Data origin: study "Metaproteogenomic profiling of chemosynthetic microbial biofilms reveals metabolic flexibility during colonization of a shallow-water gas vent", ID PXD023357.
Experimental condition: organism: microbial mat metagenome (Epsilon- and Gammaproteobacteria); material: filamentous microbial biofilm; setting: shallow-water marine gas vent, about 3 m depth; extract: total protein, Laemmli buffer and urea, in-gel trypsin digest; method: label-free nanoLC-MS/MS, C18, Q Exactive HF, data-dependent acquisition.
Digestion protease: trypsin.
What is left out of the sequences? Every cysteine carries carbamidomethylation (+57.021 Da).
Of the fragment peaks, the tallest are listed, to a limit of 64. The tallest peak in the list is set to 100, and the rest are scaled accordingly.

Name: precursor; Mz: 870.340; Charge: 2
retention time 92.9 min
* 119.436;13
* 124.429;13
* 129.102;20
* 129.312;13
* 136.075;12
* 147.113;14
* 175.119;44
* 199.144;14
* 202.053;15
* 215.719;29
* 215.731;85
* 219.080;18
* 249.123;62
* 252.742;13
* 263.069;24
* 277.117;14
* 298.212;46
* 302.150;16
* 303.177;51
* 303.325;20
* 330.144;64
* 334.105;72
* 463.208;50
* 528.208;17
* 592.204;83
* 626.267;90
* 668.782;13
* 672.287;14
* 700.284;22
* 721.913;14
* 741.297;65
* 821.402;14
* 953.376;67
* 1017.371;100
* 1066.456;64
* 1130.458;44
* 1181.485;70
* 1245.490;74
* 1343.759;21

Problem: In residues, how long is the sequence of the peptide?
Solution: The peptide is 14 residues long.

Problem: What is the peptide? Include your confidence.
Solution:
  EFAM[Oxidation]DLM[Oxidation]EDYCGAR	99%

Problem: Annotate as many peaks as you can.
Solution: 1017.371 (y8); 626.267 (y5); 592.204 (b5-H2O); 1245.490 (y10); 334.105 (int(AM[Oxidation]D)); 1181.485 (y10-CH4SO); 953.376 (y8-CH4SO); 741.297 (y6); 330.144 (b3-H2O); 1066.456 (y9-CH4SO); 249.123 (a2); 303.177 (y3); 463.208 (y4); 175.119 (y1); 1130.458 (y9); 263.069 (int(M[Oxidation]D)); 219.080 (int(AM[Oxidation])); 277.117 (b2); 136.075 (Y immonium)

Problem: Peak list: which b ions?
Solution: b2.